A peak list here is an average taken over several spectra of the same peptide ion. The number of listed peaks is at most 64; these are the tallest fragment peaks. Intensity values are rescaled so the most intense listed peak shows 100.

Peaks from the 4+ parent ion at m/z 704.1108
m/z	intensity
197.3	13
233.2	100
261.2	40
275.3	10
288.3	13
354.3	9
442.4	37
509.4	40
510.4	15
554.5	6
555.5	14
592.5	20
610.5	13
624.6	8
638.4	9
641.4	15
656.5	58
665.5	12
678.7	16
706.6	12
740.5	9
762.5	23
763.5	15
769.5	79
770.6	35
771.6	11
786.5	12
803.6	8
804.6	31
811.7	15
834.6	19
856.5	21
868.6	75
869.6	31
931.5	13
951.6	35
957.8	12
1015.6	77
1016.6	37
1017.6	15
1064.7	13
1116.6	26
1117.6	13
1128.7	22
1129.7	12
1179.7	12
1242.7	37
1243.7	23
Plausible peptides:
1) M(ox)ISKPTPETDVNEINLFVLM(ox)HPAGK | 99%
Mods: oxidation on M1 and oxidation on M20; Molecular formula: C124H201N31O39S2; Theoretical neutral mass: 2812.4139 Da; Explained intensity: 70%
Marked peaks: y3 = 275.3, y5 = 509.4, y6 = 656.5, y7 = 769.5, y8 = 868.6, y9 = 1015.6, y10 = 1128.7, y11 = 1242.7, y12^2+ = 678.7, y17^2+ = 957.8, b2 = 261.2, b10 = 1116.6, b12^2+ = 665.5, b14^2+ = 786.5, y4-18 = 354.3, y6-18 = 638.4, b5-18 = 555.5, b15-18^2+ = 834.6, a2 = 233.2, y5 isotope = 510.4, y7 isotope = 770.6, y8 isotope = 869.6, y9 isotope = 1016.6, b10 isotope = 1117.6, y10 isotope = 1129.7, y11 isotope = 1243.7

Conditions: The sample was taken from Zea mays. The technique used to fragment the peptides was HCD. MS2 resolution: low (0.5 m/z tolerance).